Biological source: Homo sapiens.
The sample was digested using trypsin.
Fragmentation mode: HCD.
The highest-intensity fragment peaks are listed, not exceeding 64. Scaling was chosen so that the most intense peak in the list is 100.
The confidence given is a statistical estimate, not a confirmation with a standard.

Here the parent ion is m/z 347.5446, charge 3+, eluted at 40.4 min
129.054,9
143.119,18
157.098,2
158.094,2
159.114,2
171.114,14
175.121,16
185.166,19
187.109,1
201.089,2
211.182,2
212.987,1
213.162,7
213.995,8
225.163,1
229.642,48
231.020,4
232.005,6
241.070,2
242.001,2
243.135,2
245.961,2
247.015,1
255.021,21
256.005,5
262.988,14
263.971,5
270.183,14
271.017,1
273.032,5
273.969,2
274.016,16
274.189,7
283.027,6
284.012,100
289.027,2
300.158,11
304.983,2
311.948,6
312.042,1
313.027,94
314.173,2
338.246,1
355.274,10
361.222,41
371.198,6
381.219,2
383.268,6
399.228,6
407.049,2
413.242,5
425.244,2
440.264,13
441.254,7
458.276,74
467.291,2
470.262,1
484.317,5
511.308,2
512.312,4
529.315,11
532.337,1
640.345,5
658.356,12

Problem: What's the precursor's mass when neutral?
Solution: The value is 1039.612 Da, the product of (m/z − 1.00728) and 3.

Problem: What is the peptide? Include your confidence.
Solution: LVGLEAPSVR
Match probability: 99%

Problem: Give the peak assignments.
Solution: {"175.121": "y(1) +R", "274.189": "y(2) +V", "361.222": "y(3) +S", "458.276": "y(4) +P", "229.642": "y(4)(2+)", "529.315": "y(5) +A", "658.356": "y(6) +E", "213.162": "b(2) +LV", "270.183": "b(3) +G", "383.268": "b(4) +L", "512.312": "b(5) +E", "158.094": "y(1)-17", "440.264": "y(4)-18", "441.254": "y(4)-17", "511.308": "y(5)-18", "640.345": "y(6)-18", "185.166": "a(2)", "355.274": "a(4)", "484.317": "a(5)", "143.119": "internal-GL-28", "157.098": "internal-VG", "159.114": "internal-SV-28", "171.114": "internal-GL", "187.109": "internal-SV", "201.089": "internal-EA", "243.135": "internal-LE", "300.158": "internal-GLE", "314.173": "internal-LEA", "371.198": "internal-GLEA", "399.228": "internal-VGLE"}